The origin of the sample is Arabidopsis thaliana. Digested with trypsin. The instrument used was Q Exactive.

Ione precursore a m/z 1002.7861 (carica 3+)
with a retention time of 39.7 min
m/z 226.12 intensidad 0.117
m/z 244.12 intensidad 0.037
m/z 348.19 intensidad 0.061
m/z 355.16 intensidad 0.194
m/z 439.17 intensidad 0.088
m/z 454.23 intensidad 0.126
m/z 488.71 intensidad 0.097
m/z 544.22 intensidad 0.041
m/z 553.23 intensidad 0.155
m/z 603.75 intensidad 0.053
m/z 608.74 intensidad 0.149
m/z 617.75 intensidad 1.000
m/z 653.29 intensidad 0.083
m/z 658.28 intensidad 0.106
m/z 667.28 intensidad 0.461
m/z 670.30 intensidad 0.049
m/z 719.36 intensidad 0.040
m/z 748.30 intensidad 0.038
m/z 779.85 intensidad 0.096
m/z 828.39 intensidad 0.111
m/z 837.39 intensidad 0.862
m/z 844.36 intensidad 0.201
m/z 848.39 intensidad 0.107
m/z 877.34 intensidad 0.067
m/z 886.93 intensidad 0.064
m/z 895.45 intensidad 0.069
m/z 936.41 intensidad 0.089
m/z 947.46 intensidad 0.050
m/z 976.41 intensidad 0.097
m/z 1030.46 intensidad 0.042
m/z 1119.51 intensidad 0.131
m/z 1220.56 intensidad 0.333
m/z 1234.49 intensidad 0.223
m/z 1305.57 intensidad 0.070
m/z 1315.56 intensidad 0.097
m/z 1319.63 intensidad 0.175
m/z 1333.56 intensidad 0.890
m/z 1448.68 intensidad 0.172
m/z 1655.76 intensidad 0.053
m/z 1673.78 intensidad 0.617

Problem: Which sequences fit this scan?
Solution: HTEENHEVEEVPQEVTN[Deamidated]GVEEELSNK (confidence 0.95)

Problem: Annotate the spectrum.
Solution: 348.19 -> y3; 719.36 -> y6; 848.39 -> y7; 947.46 -> y8; 1119.51 -> y10; 1220.56 -> y11; 1319.63 -> y12; 1448.68 -> y13; 1673.78 -> y15; 837.39 -> y15^2; 886.93 -> y16^2; 748.30 -> b6; 877.34 -> b7; 439.17 -> b7^2; 976.41 -> b8; 488.71 -> b8^2; 553.23 -> b9^2; 1234.49 -> b10; 617.75 -> b10^2; 1333.56 -> b11; 667.28 -> b11^2; 779.85 -> b13^2; 844.36 -> b14^2; 1655.76 -> y15-H2O; 828.39 -> y15-H2O^2; 544.22 -> b9-H2O^2; 608.74 -> b10-H2O^2; 1315.56 -> b11-H2O; 658.28 -> b11-H2O^2; 1305.57 -> a11; 226.12 -> PQ internal; 355.16 -> PQE internal; 454.23 -> EVPQ internal; 670.30 -> PQEVTN[Deamidated] internal